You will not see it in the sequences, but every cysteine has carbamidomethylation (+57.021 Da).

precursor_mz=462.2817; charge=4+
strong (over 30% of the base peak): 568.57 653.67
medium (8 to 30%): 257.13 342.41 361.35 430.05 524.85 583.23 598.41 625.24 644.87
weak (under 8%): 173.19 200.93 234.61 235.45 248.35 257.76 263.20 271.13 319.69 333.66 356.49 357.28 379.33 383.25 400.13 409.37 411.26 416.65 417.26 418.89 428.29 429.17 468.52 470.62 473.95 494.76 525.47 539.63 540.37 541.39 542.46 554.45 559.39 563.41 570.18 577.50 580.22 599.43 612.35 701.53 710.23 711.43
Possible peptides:
- VKSLLGLSLVDAKKFVE, 0.99
Monoisotopic mass: 1845.0975 Da | Backbone bonds with an ion: 8 of 16 | Protein match: Large ribosomal subunit protein bL12m (mrpl12, Q9USJ9) | Location: 125-141 | Organism: Schizosaccharomyces pombe | Residues the ladder does not order: K2-L4, V10-D11, A12-E17
Peak annotations:
568.57,y10²⁺
653.67,y12²⁺
361.35,y6²⁺
524.85,y9²⁺
430.05,y12-H2O³⁺
598.41,b6
583.23,y16³⁺
625.24,y11²⁺
468.52,y8²⁺
541.39,b5
428.29,b4
356.49,b7²⁺
711.43,b7
599.43,b6+i
563.41,b11²⁺
542.46,b5+i
429.17,b4+i

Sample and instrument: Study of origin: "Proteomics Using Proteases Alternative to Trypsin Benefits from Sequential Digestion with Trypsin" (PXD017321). Sample organism: Schizosaccharomyces pombe OY26. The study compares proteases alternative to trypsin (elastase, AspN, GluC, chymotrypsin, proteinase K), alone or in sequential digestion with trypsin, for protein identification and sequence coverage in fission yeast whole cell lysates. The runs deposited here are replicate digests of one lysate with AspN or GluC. The sample: strain: oy26; material: whole cell lysate; extract: in-gel digest with GluC. Digestion enzyme: Glu-C. MS/MS on LTQ Orbitrap Elite, fragmentation by CID. Fragment masses are of low resolution, good to about 0.5 m/z.